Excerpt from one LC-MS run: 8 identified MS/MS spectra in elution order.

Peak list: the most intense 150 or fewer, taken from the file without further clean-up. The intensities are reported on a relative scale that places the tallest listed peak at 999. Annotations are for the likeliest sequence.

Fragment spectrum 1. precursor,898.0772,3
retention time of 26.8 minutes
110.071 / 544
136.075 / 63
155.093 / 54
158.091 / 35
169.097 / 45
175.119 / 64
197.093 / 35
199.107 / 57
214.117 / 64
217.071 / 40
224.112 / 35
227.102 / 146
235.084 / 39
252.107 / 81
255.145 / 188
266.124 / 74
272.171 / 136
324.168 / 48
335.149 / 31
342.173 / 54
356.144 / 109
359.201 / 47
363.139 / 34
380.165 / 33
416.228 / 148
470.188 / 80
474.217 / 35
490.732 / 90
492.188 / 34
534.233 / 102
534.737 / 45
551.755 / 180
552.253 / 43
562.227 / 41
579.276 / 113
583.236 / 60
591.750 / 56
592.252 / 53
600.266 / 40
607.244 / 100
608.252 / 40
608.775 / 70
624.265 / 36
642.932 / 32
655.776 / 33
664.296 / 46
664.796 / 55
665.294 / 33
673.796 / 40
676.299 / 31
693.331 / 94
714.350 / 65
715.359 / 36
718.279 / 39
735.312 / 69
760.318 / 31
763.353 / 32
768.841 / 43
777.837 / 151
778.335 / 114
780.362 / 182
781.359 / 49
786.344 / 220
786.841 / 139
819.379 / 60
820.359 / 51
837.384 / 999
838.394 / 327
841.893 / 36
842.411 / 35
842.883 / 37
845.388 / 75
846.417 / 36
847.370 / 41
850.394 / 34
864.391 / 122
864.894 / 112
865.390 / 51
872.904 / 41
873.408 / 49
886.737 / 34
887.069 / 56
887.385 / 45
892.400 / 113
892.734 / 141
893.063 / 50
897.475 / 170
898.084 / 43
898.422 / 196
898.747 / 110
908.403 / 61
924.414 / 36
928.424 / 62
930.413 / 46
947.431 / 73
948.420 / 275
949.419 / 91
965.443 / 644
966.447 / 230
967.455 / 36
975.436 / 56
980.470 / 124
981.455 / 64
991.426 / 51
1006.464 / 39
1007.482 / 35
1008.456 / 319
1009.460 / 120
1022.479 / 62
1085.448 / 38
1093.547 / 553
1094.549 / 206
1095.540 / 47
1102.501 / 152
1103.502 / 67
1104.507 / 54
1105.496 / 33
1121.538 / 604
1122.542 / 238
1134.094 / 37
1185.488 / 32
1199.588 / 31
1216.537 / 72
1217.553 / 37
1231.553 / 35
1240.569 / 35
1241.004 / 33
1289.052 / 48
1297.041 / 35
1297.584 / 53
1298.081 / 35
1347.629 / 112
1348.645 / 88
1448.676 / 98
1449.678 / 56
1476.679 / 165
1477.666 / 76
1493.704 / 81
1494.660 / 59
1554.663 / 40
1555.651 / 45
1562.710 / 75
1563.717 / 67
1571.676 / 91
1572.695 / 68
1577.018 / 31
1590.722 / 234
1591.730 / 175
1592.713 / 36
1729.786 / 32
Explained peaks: y1 (175.12); y2 (272.17); y3 (359.20); y4 (416.23); y6 (693.33); y7 (780.36); y8 (837.38); y9 (965.44); y10 (1102.50); y10++ (551.76); y11 (1216.54); y11++ (608.78); y14 (1571.68); y14++ (786.34); y15++ (842.88); y16++ (924.41); b2 (214.12); b6 (714.35); b7 (845.39); b8 (1008.46); b9 (1121.54); b11 (1347.63); b12 (1476.68); b13 (1590.72); b14++ (864.39); b15++ (928.42); y1-NH3 (158.09); y2-NH3 (255.15); y3-NH3 (342.17); y6-NH3 (676.30); y8-H2O (819.38); y8-NH3 (820.36); y9-H2O (947.43); y9-NH3 (948.42); y9-H2O++ (474.22); y11-NH3++ (600.27); y12-H2O++ (664.30); y14-NH3 (1554.66); y14-NH3++ (777.84); y21-NH3++ (1231.55); b2-NH3 (197.09); b8-NH3 (991.43); a9 (1093.55); a12 (1448.68); p-NH3+++ (892.40); int. PE-CO (199.11); int. NH-CO (224.11); int. PE (227.10); int. NH (252.11); int. HQ (266.12); int. PEE (356.14); int. NHQ (380.17); int. PEEN (470.19); int. PEENH (607.24); Imm-H (110.07); Imm-Y (136.08); y10++ 13C (552.25); int. PEENH 13C (608.25); y12-H2O++ 13C (664.80); y12-H2O++ 13C2 (665.29); b6 13C (715.36); y14-NH3++ 13C (778.34); y7 13C (781.36); y14++ 13C (786.84); y8 13C (838.39); b14++ 13C (864.89); b14++ 13C2 (865.39); p-NH3+++ 13C (892.73); p-NH3+++ 13C2 (893.06); y9-NH3 13C (949.42); y9 13C (966.45); y9 13C2 (967.46); b8 13C (1009.46); a9 13C (1094.55); y10 13C (1103.50); y10 13C2 (1104.51); b9 13C (1122.54); a12 13C (1449.68); b13 13C (1591.73)
Candidate: VNENTRMYIPEENHQGSNYGSPR
ID confidence: near certain, 99%
Close rivals: none close
Molecular formula: C112H170N36O40S
Error: +0.1 ppm

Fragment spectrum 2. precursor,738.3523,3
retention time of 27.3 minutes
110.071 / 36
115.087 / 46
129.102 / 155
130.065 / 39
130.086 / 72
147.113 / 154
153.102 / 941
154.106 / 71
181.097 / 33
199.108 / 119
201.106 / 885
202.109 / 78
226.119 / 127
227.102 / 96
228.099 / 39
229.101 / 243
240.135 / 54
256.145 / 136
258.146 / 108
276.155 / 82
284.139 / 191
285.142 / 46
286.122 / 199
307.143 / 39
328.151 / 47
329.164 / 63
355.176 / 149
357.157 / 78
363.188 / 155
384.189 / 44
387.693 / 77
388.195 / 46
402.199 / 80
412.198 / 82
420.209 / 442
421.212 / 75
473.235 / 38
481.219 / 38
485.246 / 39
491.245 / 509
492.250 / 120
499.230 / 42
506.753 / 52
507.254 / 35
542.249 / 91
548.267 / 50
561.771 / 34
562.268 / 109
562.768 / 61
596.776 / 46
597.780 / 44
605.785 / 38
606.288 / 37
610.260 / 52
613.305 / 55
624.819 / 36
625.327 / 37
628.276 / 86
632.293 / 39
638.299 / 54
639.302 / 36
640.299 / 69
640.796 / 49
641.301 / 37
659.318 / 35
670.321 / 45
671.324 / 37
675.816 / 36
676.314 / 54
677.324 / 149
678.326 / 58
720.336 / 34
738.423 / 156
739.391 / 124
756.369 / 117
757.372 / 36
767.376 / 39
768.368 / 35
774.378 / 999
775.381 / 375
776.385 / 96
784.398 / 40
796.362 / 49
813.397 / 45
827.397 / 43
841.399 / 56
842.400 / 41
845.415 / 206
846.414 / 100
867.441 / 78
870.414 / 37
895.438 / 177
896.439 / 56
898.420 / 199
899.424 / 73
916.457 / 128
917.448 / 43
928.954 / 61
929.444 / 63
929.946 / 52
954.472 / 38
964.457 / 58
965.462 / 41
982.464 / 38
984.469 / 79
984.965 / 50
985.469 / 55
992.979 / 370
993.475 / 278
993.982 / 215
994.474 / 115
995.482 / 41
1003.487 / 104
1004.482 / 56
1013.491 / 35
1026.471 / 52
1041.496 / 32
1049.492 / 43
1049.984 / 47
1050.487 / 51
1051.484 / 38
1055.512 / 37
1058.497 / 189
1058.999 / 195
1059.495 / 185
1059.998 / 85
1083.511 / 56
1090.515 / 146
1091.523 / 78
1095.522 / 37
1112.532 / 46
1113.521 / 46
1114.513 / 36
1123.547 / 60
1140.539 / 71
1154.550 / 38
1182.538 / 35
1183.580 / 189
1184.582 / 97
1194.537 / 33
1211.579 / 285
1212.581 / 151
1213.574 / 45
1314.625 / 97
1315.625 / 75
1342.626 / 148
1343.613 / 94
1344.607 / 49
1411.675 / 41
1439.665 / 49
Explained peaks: y1 (147.11); y2 (276.16); y3 (363.19); y4 (420.21); y5 (491.25); y6 (677.32); y7 (774.38); y7++ (387.69); y8 (845.42); y9 (916.46); y10 (1003.49); y11 (1090.52); y19++ (928.95); y21++ (992.98); y22++ (1058.50); b2 (229.10); b3 (286.12); b4 (357.16); b9 (841.40); b10 (898.42); b12++ (562.27); b13++ (605.79); b16 (1439.67); b16++ (720.34); y1-H2O (129.10); y1-NH3 (130.09); y2-H2O (258.15); y4-H2O (402.20); y5-H2O (473.24); y6-H2O (659.32); y7-H2O (756.37); y8-H2O (827.40); y21-NH3++ (984.47); y22-H2O++ (1049.49); b9-H2O++ (412.20); b13-H2O++ (596.78); b14-H2O++ (640.30); b15-H2O++ (675.82); a2 (201.11); a4 (329.16); a16 (1411.68); int. PQ (226.12); int. AAP (240.14); int. PW-CO (256.15); int. PW (284.14); int. APW (355.18); int. PWAGS (499.23); int. PWAGSE (628.28); a2 13C (202.11); int. PW 13C (285.14); y7++ 13C (388.20); y4 13C (421.21); y5 13C (492.25); b12++ 13C (562.77); b13++ 13C (606.29); b14-H2O++ 13C (640.80); b14-H2O++ 13C2 (641.30); b15-H2O++ 13C (676.31); y6 13C (678.33); y7-H2O 13C (757.37); y7 13C (775.38); y7 13C2 (776.39); b9 13C (842.40); y8 13C (846.41); b10 13C (899.42); y21-NH3++ 13C (984.97); y21-NH3++ 13C2 (985.47); y21++ 13C (993.48); y21++ 13C2 (993.98); y10 13C (1004.48); y22++ 13C (1059.00); y22++ 13C2 (1059.50); y22++ 13C3 (1060.00); y11 13C (1091.52)
Candidate: PMGAAERGAGPQSSAAPWAGSEK
ID confidence: near certain, 99%
Close rivals: none close
Molecular formula: C93H145N29O32S
Error: +0.9 ppm

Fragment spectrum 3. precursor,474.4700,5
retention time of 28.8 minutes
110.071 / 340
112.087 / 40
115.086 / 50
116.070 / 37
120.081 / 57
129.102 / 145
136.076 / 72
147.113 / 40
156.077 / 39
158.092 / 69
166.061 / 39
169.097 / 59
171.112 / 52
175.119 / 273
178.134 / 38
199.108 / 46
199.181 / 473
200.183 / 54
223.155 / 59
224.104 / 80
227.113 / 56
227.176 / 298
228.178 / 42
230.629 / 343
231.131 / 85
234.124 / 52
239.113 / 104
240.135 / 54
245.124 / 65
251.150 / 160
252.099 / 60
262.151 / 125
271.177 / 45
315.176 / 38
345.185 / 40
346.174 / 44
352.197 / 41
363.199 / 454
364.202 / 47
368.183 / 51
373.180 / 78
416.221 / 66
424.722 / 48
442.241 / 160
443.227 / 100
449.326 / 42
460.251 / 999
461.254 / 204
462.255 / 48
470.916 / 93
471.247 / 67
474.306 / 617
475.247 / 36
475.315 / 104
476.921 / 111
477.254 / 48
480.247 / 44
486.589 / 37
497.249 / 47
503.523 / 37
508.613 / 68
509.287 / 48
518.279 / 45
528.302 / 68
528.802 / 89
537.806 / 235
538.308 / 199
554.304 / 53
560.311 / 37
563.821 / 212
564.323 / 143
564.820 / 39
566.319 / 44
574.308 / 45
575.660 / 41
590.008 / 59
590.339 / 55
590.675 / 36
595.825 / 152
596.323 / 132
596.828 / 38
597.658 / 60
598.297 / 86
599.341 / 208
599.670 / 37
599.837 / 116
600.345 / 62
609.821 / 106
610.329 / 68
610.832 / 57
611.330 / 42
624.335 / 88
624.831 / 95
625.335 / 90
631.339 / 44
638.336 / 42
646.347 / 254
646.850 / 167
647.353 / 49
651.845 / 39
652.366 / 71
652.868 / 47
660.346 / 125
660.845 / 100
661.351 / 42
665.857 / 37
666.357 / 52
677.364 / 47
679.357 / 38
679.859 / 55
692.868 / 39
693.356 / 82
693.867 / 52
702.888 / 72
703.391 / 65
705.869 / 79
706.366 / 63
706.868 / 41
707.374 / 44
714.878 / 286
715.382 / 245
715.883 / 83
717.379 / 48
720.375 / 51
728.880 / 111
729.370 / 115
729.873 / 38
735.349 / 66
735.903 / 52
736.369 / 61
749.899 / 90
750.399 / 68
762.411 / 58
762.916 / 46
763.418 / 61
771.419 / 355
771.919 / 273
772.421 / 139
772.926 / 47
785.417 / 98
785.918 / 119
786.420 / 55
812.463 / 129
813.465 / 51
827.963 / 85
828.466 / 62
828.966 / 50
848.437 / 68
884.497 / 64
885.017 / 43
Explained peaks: y1 (175.12); y2 (262.15); y3 (363.20); y4 (460.25); y4++ (230.63); y8 (812.46); y10++ (528.30); y11++ (563.82); y12++ (599.34); y18+++ (597.66); y19+++ (631.34); b2 (227.18); b10++ (537.81); b17+++ (575.66); y1-NH3 (158.09); y2-NH3 (245.12); y3-H2O (345.19); y3-NH3 (346.17); y4-H2O (442.24); y4-NH3 (443.23); y15-H2O++ (702.89); b10-H2O++ (528.80); a2 (199.18); int. PA (169.10); int. TP-CO (171.11); int. TP (199.11); int. LH-CO (223.16); int. HT (239.11); int. PAA (240.14); int. LH (251.15); int. ASR (315.18); int. LHT (352.20); int. PRDAG (497.25); Imm-H (110.07); Imm-R-NH3 (112.09); a2 13C (200.18); b2 13C (228.18); y4++ 13C (231.13); y3 13C (364.20); y4 13C (461.25); y4 13C2 (462.26); b10++ 13C (538.31); y11++ 13C (564.32); y11++ 13C2 (564.82); y12++ 13C (599.84); y15-H2O++ 13C (703.39); y8 13C (813.47)
Candidate: LLLHTPRDAGPAASRPAALPTSR
ID confidence: near certain, 99%
Close rivals: none close
Molecular formula: C103H174N34O30
Error: +0.0 ppm

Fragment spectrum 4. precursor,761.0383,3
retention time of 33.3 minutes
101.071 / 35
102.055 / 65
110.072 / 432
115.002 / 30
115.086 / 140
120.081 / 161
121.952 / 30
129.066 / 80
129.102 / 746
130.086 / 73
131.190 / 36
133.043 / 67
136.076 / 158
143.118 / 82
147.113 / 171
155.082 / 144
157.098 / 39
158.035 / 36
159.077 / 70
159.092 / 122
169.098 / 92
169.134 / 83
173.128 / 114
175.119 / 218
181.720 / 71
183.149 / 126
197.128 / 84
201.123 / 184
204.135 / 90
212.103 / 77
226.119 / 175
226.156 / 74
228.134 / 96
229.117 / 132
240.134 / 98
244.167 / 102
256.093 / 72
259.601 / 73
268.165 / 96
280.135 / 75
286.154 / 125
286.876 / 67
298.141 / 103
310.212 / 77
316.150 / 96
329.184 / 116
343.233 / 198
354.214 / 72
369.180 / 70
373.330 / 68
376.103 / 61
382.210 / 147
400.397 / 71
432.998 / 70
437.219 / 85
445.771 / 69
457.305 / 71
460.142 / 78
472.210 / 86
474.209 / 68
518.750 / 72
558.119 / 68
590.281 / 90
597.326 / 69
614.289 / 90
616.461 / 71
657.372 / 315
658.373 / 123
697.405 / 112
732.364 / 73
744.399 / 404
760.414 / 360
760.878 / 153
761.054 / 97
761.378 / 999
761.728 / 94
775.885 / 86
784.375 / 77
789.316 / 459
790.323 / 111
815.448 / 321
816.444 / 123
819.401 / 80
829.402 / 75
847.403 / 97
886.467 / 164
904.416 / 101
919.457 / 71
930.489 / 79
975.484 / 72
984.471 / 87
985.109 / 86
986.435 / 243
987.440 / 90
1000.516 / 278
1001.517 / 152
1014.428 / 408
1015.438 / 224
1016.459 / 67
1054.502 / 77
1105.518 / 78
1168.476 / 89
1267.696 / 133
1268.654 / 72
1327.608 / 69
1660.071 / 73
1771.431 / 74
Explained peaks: y1 (175.12); y7 (657.37); y7++ (329.18); y8 (744.40); y9 (815.45); y10 (886.47); y11 (1000.52); y14 (1267.70); b4 (472.21); b7 (789.32); b9 (1014.43); a2 (159.08); a9 (986.44); int. LGG (228.13); int. PGL (268.17); int. PGLN (382.21); int. ERMG (474.21); Imm-Q (101.07); Imm-E (102.06); y7 13C (658.37); b7 13C (790.32); y9 13C (816.44); a9 13C (987.44); y11 13C (1001.52); b9 13C (1015.44)
Candidate: DAERMGEPQPGLNAASPLGGGTR
ID confidence: very likely, 90%
Close rivals: none close
Molecular formula: C93H153N31O34S
Error: +0.6 ppm

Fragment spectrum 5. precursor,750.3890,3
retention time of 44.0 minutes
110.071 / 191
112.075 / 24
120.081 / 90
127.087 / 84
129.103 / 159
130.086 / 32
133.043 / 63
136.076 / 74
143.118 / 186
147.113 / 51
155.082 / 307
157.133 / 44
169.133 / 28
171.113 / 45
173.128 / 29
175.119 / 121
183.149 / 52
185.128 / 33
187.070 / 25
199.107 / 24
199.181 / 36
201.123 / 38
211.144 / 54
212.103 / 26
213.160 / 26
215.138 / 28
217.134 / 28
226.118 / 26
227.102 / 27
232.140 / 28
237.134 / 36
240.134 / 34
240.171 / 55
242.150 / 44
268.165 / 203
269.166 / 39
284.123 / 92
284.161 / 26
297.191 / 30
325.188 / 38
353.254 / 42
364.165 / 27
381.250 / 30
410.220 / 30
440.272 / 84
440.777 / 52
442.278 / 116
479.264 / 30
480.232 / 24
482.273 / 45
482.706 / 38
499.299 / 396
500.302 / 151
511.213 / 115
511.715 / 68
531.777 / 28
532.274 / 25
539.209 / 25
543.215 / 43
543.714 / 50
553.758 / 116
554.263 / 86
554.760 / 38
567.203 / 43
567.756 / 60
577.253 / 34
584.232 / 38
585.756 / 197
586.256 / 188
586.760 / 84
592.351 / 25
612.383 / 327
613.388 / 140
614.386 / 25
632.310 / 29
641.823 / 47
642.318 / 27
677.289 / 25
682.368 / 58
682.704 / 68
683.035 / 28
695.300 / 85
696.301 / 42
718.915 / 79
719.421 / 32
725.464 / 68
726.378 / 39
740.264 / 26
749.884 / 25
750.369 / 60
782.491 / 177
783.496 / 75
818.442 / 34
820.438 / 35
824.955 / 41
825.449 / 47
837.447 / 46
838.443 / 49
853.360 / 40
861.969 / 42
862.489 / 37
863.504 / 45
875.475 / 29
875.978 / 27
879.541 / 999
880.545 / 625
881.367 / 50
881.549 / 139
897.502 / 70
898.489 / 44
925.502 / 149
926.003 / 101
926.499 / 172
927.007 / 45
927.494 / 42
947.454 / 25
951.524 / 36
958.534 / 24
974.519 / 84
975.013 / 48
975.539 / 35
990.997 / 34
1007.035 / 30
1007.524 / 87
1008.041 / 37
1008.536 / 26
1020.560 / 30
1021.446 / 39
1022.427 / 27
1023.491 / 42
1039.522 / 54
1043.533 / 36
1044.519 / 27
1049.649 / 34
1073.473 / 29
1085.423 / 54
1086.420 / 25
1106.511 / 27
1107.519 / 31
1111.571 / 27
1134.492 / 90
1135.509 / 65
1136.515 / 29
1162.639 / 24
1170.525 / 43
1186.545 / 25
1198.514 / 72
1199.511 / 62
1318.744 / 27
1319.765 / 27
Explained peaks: y1 (175.12); y2 (232.14); y4 (442.28); y5 (499.30); y6 (612.38); y7 (725.46); y8 (782.49); y9 (879.54); y9++ (440.27); y11 (1049.65); b2 (171.11); b3 (268.17); b4 (325.19); y5-NH3 (482.27); a2 (143.12); a3 (240.17); a4 (297.19); int. PGE (284.12); int. LPGI (381.25); b3 13C (269.17); y9++ 13C (440.78); y5 13C (500.30); y6 13C (613.39); y6 13C2 (614.39); y8 13C (783.50); y9 13C (880.55); y9 13C2 (881.55)
Candidate: GLPGEDGEKGEMGLPGIIGPLGR
ID confidence: near certain, 99%
Close rivals: none close
Molecular formula: C97H161N27O32S
Error: -3.1 ppm

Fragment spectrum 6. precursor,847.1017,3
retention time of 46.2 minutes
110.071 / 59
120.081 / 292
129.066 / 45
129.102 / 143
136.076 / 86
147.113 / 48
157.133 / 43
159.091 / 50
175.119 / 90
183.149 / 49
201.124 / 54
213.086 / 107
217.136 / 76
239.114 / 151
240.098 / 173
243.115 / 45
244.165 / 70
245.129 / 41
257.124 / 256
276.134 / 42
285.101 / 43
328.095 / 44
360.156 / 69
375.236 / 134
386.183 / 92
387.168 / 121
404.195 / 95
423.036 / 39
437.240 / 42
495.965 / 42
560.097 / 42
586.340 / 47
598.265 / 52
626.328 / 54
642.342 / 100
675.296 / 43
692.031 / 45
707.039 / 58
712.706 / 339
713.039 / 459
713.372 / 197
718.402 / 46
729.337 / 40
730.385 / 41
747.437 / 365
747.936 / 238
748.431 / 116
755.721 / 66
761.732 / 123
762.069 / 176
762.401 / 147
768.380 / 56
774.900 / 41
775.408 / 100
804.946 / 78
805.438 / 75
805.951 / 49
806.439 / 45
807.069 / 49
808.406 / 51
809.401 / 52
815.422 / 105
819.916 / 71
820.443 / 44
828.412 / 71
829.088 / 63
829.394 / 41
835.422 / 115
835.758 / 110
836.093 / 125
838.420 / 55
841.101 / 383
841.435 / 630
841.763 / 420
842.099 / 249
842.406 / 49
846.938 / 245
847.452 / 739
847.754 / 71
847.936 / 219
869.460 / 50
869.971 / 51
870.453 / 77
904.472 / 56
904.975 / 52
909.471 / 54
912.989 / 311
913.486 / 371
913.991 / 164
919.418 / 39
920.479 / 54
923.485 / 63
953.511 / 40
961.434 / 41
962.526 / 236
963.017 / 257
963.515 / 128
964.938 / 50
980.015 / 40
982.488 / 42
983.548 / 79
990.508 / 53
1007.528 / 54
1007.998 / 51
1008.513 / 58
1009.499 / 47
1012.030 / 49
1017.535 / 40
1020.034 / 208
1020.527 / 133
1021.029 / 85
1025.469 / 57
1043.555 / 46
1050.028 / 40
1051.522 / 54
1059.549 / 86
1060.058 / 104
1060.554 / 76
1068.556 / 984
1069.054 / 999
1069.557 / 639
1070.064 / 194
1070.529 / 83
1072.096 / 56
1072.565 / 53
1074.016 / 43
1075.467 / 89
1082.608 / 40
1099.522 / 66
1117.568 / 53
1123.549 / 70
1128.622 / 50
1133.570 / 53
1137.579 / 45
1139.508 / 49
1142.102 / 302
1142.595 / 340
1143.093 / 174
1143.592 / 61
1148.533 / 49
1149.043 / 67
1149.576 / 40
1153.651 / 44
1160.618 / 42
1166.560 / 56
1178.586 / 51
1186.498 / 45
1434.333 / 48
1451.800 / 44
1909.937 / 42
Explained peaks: y1 (175.12); y3 (375.24); y8++ (437.24); y14++ (747.44); y15++ (804.95); y16++ (869.46); y17++ (912.99); y18++ (962.53); y19++ (1020.03); y20++ (1068.56); y20+++ (712.71); y21++ (1142.10); y21+++ (761.73); b2 (257.12); b3 (404.20); y2-NH3 (245.13); y11-NH3 (1153.65); y17-NH3++ (904.47); y18-H2O++ (953.51); y20-H2O++ (1059.55); y21-NH3++ (1133.57); b2-H2O (239.11); b2-NH3 (240.10); b3-H2O (386.18); b3-NH3 (387.17); b5-H2O (598.27); b20-H2O++ (1074.02); p-H2O+++ (841.10); int. LS (201.12); int. PD (213.09); int. QF (276.13); int. FPD (360.16); Imm-H (110.07); Imm-F (120.08); y20+++ 13C (713.04); y20+++ 13C2 (713.37); y14++ 13C (747.94); y14++ 13C2 (748.43); y21+++ 13C (762.07); y21+++ 13C2 (762.40); p-H2O+++ 13C (841.44); p-H2O+++ 13C2 (841.76); p-H2O+++ 13C3 (842.10); y17-NH3++ 13C (904.98); y17++ 13C (913.49); y17++ 13C2 (913.99); y19++ 13C (1020.53); y19++ 13C2 (1021.03); y20-H2O++ 13C (1060.06); y20-H2O++ 13C2 (1060.55); y20++ 13C (1069.05); y20++ 13C2 (1069.56); y20++ 13C3 (1070.06); y21++ 13C (1142.60); y21++ 13C2 (1143.09); y21++ 13C3 (1143.59)
Candidate: QQFPDVSEDHVSALLGLRGDLSR
ID confidence: near certain, 99%
Close rivals: none close
Molecular formula: C109H175N33O37
Error: +0.2 ppm

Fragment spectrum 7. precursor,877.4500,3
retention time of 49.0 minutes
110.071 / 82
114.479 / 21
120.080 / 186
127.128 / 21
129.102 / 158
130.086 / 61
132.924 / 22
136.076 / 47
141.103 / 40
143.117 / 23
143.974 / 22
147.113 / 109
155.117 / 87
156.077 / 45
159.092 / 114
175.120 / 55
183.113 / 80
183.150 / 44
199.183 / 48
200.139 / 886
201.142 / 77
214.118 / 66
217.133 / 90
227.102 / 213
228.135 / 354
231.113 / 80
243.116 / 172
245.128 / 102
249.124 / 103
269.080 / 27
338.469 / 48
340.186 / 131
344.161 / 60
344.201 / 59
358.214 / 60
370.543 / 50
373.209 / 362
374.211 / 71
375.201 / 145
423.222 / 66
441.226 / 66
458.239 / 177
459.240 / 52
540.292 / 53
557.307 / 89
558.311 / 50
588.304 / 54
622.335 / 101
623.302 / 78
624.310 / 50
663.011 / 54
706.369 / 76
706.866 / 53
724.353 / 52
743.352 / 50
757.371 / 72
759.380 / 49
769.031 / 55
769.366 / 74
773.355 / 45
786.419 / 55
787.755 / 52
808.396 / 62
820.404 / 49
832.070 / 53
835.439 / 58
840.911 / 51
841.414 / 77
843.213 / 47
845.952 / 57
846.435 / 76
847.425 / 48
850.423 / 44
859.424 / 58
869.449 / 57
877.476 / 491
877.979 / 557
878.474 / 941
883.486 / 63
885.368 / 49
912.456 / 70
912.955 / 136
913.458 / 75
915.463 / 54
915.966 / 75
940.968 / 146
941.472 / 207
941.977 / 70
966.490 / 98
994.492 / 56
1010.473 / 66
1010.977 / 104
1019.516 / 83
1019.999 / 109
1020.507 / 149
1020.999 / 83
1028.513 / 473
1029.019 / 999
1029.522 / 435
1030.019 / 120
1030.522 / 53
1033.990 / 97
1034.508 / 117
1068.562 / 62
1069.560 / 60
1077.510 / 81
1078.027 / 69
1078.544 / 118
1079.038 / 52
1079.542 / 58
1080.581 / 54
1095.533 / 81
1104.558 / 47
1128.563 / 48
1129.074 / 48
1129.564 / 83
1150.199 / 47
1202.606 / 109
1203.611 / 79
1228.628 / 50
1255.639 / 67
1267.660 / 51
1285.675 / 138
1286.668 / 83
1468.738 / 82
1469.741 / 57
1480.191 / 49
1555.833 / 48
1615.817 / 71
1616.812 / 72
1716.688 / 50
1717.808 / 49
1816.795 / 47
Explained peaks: y1 (147.11); y3 (373.21); y5 (623.30); y6 (724.35); y8 (966.49); y9++ (540.29); y11 (1267.66); y13 (1468.74); y14 (1615.82); y14++ (808.40); y16++ (915.46); y18++ (1028.51); y20++ (1128.56); b2 (228.14); b3 (375.20); b20++ (1129.56); y1-H2O (129.10); y1-NH3 (130.09); y15-NH3++ (850.42); y18-H2O++ (1019.52); y18-NH3++ (1020.00); b4-H2O (458.24); b5-H2O (557.31); a2 (200.14); int. PEL (340.19); int. PELTF (588.30); Imm-F (120.08); Imm-Y (136.08); a2 13C (201.14); y3 13C (374.21); b4-H2O 13C (459.24); b5-H2O 13C (558.31); y5 13C (624.31); y16++ 13C (915.97); y18-NH3++ 13C (1020.51); y18++ 13C (1029.02); y18++ 13C2 (1029.52); y18++ 13C3 (1030.02); y20++ 13C (1129.07); y13 13C (1469.74); y14 13C (1616.81)
Candidate: NIFTVPELTFSNSTLNKTSYPEK
ID confidence: near certain, 99%
Close rivals: none close
Molecular formula: C119H184N28O39
Error: +0.2 ppm

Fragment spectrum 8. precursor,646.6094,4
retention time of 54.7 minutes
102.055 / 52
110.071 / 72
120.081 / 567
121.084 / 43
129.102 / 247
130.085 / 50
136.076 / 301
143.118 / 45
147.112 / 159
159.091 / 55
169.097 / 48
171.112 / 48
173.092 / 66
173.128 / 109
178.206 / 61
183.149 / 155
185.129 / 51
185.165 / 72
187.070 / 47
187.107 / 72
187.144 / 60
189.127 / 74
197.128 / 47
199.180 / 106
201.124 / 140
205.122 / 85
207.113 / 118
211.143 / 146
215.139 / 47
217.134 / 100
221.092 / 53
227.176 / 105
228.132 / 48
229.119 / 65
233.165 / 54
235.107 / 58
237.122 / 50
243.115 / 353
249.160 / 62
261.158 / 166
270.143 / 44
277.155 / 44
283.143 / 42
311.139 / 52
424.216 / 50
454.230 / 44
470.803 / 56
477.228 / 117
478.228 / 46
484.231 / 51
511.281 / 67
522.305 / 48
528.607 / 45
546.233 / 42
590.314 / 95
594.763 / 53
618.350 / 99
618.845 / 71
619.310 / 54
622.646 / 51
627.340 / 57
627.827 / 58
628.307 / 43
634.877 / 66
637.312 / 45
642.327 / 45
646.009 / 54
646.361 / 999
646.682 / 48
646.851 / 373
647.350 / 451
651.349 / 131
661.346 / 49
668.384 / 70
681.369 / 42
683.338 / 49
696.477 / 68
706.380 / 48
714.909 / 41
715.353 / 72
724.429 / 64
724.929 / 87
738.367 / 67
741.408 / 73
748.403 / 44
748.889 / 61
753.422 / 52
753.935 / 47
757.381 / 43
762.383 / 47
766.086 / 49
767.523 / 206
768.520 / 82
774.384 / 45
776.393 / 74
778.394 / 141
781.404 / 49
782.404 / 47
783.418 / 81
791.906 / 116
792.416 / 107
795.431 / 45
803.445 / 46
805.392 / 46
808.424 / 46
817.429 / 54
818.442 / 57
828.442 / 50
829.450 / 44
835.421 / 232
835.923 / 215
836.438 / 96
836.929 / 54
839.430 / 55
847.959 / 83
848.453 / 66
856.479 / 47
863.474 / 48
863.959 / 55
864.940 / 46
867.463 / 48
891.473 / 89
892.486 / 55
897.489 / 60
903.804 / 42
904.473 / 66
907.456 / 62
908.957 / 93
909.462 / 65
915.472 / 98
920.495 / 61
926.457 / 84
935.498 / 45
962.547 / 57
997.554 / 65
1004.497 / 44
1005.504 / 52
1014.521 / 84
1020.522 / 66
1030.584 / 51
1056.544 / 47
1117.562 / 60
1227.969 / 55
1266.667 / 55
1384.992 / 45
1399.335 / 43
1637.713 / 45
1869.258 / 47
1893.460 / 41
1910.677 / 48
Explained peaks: y1 (147.11); y2 (261.16); y4 (477.23); y5 (590.31); y6 (661.35); y7 (776.39); y9 (1004.50); y10 (1117.56); y11++ (627.83); y13++ (748.40); y14++ (791.91); y15++ (835.42); y16++ (908.96); b6 (696.48); b7 (767.52); b18++ (997.55); y1-H2O (129.10); y1-NH3 (130.09); y11-NH3++ (619.31); y12-NH3++ (683.34); b4-NH3++ (233.17); b13-H2O++ (724.93); a2 (185.17); Imm-E (102.06); Imm-H (110.07); Imm-F (120.08); Imm-F 13C (121.08); y4 13C (478.23); b7 13C (768.52); y15++ 13C (835.92); y16++ 13C (909.46); y9 13C (1005.50)
Candidate: LVRILTAFSSLQHLDLDALSENK
ID confidence: near certain, 99%
Close rivals: none close
Molecular formula: C115H191N31O36
Error: +0.7 ppm

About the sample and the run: Sample details: run type: standard. Spectra were acquired by HCD fragmentation. Source: synthetic peptides.